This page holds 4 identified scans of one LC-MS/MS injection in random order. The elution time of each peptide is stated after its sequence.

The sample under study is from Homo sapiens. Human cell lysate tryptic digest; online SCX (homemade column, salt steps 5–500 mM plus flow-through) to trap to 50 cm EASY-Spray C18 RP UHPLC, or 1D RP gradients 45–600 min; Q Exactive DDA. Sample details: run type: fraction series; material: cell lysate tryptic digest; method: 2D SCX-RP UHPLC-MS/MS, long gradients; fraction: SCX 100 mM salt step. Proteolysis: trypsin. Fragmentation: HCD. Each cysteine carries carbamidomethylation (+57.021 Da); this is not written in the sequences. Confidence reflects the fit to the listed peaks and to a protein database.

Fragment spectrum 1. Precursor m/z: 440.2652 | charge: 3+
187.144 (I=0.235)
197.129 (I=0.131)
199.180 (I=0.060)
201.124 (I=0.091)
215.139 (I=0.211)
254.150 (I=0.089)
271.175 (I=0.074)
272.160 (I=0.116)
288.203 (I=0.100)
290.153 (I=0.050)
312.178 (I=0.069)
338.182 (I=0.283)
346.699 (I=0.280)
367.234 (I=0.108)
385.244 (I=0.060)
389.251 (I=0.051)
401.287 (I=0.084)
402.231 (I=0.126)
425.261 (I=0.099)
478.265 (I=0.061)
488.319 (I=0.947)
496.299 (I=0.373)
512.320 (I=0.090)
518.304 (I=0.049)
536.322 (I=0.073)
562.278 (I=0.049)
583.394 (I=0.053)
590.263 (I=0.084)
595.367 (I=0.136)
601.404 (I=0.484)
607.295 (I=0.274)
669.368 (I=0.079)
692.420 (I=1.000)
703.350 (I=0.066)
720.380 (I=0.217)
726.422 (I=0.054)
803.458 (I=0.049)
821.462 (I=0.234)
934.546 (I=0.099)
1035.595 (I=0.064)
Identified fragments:
ion	m/z
y2	312.178
y3	425.261
y4	496.299
y5	595.367
y6	692.420
y7	821.462
y8	934.546
y9	1035.595
y9²⁺	518.304
b4	385.244
b4-H2O	367.234
int GIT-H2O	254.150
int GIT	272.160
Peptide: IGITLQ[Deamidated]PVALHR, 0.99
Retention time: 92.9 min

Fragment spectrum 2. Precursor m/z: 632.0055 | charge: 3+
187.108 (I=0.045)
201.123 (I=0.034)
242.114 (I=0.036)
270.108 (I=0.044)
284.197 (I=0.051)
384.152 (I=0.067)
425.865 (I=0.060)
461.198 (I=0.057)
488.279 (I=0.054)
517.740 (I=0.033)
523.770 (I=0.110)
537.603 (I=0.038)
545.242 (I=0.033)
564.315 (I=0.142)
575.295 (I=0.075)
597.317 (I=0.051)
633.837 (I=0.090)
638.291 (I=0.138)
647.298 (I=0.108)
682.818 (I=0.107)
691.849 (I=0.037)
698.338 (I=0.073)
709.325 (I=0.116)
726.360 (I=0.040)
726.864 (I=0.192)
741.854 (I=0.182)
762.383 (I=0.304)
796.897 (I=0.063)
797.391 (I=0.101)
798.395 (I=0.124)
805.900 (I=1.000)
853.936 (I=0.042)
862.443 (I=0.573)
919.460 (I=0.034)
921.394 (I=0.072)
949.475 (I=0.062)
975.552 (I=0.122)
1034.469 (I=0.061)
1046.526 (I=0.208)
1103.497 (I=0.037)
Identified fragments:
ion	m/z
y4	597.317
y5	726.360
y6	797.391
y10²⁺	633.837
y12²⁺	726.864
y13²⁺	762.383
y14²⁺	805.900
y14³⁺	537.603
y15²⁺	862.443
y15³⁺	575.295
b3	284.197
y14-H2O²⁺	796.897
y15-NH3²⁺	853.936
int IS	201.123
Peptide: GIISAADRLEAAEMYRK, 0.99
Retention time: 83.5 min

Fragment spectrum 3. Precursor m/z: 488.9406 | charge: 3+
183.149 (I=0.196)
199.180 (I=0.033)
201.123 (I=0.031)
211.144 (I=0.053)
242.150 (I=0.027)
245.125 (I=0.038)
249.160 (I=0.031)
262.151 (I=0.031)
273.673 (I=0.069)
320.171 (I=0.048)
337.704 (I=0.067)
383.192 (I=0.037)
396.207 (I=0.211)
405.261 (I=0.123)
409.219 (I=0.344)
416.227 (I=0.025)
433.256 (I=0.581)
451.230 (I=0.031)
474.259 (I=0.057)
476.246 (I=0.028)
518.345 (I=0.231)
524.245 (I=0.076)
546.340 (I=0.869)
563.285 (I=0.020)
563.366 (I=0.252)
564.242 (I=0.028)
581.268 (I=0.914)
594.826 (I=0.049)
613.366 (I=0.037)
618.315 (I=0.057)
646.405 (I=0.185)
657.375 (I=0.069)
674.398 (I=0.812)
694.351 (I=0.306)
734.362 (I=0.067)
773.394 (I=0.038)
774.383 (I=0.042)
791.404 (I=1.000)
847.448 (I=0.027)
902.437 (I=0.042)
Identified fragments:
ion	m/z
y2	262.151
y3	409.219
y4	524.245
y5	581.268
y6	694.351
y7	791.404
y7²⁺	396.207
b2	320.171
b3	433.256
b4	546.340
b4²⁺	273.673
b5	674.398
b5²⁺	337.704
y2-NH3	245.125
y5-NH3	564.242
y7-H2O	773.394
y7-NH3	774.383
y8-NH3	902.437
y8-H2O²⁺	451.230
b3-NH3	416.227
b5-NH3	657.375
a3	405.261
a4	518.345
a5	646.405
int PL-CO	183.149
int PL	211.144
int LQ	242.150
int PLGD	383.192
Peptide: RYLLQPLGDFSR, 0.99
Retention time: 99.6 min

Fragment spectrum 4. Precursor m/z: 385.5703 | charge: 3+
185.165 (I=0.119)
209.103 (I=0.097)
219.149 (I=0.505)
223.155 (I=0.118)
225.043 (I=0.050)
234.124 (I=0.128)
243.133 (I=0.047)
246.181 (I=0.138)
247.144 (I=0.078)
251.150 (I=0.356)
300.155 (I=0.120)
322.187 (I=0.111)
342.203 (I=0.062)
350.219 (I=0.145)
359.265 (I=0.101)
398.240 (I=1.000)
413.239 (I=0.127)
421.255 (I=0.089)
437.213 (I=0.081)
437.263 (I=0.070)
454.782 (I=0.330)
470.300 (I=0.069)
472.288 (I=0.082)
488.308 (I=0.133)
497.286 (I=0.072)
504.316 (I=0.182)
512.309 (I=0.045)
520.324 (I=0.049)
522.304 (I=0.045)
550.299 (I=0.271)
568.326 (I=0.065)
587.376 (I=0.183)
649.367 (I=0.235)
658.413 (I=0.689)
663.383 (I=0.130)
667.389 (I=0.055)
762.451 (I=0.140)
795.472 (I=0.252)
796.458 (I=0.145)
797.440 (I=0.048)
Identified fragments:
ion	m/z
y2	246.181
y3	359.265
y4	488.308
y5	587.376
y6	658.413
y7	795.472
y7²⁺	398.240
y8²⁺	454.782
y9²⁺	504.316
b2	247.144
b4	497.286
b5	568.326
b6	667.389
y4-H2O	470.300
a2	219.149
int HA	209.103
int LH-CO	223.155
int Q[Deamidated]L	243.133
int LH	251.150
int AVQ[Deamidated]	300.155
int LHA	322.187
int VQ[Deamidated]L	342.203
int VLH	350.219
int AVQ[Deamidated]L	413.239
int VLHA	421.255
int HAVQ[Deamidated]	437.213
Peptide: FVLHAVQ[Deamidated]LVK, 0.99
Retention time: 85.8 min